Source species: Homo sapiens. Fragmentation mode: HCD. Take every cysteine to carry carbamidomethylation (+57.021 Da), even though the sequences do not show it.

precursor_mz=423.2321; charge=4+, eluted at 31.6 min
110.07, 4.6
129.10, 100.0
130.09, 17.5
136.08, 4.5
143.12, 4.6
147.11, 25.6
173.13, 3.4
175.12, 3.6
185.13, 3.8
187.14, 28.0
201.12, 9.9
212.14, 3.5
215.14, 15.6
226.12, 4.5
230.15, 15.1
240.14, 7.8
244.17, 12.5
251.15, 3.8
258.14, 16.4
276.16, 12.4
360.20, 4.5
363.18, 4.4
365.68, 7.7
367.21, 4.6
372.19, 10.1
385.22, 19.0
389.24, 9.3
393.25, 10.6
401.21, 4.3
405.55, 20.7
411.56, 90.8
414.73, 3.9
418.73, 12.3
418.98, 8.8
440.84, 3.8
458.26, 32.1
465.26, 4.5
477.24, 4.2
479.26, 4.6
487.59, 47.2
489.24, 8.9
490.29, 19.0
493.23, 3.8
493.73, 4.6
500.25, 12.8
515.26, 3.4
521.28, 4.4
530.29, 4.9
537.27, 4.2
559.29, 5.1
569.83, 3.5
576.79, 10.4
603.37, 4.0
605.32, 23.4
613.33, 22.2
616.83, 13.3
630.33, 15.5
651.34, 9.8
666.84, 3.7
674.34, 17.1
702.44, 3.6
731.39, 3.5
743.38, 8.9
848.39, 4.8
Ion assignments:
mz,ion
129.10,y1-H2O
130.09,y1-NH3
147.11,y1
187.14,internal TI-CO
212.14,b2-H2O
215.14,internal TI
230.15,b2
258.14,y2-H2O
276.16,y2
367.21,y6 2+
385.22,internal DLR
389.24,y3
411.56,y10 3+
418.73,parent-H2O 4+
418.98,parent-H2O 4+ 13C
458.26,b4
479.26,b8 2+
487.59,y12 3+
490.29,y4
500.25,internal DLRD
530.29,y13 3+
605.32,y5
616.83,y10 2+
651.34,b11 2+
674.34,y11 2+
Top candidate: TKLDLRDDKDTIEK, 99%
Modifications: none
Precursor mass error: +2.8 ppm
Backbone bonds with an ion: 10 of 13
Residues the ladder does not order: L5-D8